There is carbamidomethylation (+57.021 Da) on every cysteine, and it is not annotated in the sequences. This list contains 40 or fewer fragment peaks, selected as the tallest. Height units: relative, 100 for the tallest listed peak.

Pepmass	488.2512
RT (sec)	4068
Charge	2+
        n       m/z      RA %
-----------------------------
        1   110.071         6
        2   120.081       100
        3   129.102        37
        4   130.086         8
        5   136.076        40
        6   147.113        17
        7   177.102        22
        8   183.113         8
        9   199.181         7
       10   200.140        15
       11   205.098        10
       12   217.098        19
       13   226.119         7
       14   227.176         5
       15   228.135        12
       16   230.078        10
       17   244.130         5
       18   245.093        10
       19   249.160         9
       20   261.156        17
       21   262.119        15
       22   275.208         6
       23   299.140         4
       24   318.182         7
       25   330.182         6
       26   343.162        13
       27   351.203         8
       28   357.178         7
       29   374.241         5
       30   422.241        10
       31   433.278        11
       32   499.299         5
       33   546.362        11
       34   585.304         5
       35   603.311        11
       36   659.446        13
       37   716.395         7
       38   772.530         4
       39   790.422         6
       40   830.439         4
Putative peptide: INYYAGFK
Estimated confidence: very strong, 99%
Modified residues: none | Calculated mass: 974.4862 Da | Explained intensity: 54% | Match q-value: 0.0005 | Order taken from the database: I1-N2, G6-F7
Assigned peaks: 147.113: y1+ | 351.203: y3+ | 422.241: y4+ | 585.304: y5+ | 228.135: b2+ | 129.102: y1-H2O+ | 130.086: y1-NH3+ | 200.140: a2+ | 177.102: internal GF-CO | 205.098: internal GF | 120.081: immonium F | 136.076: immonium Y

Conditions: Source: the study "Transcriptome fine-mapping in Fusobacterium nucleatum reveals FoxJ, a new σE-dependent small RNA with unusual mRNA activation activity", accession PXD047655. Origin (species): Fusobacterium nucleatum subsp. nucleatum ATCC 23726. Sample conditions: strain: ATCC 23726; material: cells; genome: NZ_CP028109.1. Peptides were generated by digestion with trypsin. Instrument: Orbitrap Fusion (fragmentation by HCD).